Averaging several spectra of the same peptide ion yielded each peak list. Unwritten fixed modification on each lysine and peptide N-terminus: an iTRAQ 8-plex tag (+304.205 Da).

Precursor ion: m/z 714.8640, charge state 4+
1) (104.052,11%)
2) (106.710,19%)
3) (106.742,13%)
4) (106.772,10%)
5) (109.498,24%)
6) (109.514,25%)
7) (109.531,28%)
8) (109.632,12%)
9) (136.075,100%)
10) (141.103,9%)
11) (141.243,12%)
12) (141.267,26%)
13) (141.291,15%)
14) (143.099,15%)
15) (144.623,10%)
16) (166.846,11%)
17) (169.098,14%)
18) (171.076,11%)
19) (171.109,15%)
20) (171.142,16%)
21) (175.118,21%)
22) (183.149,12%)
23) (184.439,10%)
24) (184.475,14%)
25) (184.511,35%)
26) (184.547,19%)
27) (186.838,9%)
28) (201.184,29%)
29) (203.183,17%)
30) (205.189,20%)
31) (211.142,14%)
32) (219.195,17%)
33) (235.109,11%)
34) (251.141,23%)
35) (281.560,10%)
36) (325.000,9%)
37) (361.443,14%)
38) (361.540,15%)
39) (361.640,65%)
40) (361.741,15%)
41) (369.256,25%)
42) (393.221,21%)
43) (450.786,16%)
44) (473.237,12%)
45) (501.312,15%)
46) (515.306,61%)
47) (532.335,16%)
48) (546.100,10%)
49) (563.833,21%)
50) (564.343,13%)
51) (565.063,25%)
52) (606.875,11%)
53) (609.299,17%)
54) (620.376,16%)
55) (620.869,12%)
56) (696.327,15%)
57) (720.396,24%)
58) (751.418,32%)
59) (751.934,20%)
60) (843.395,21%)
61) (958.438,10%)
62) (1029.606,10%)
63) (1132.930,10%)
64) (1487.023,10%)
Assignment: KYEPLFDYFSDFSSEAFR, 99%
Chemical formula: C121[13C]14H190N28[15N]2O38
Theoretical neutral mass: 2855.4268 Da
Explained intensity: 35%
Backbone bonds with an ion: 12 of 17
Peak labels:
175.118 y1
393.221 y3
609.299 y5
696.327 y6
843.395 y7
958.438 y8
369.256 b1^2
450.786 b2^2
1029.606 b3
515.306 b3^2
563.833 b4^2
620.376 b5^2
751.418 b7^2
473.237 int(PLFD)
136.075 immonium Y
564.343 b4^2 M+1
620.869 b5^2 M+1

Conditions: The biological material was derived from Arabidopsis thaliana. Acquired with HCD fragmentation.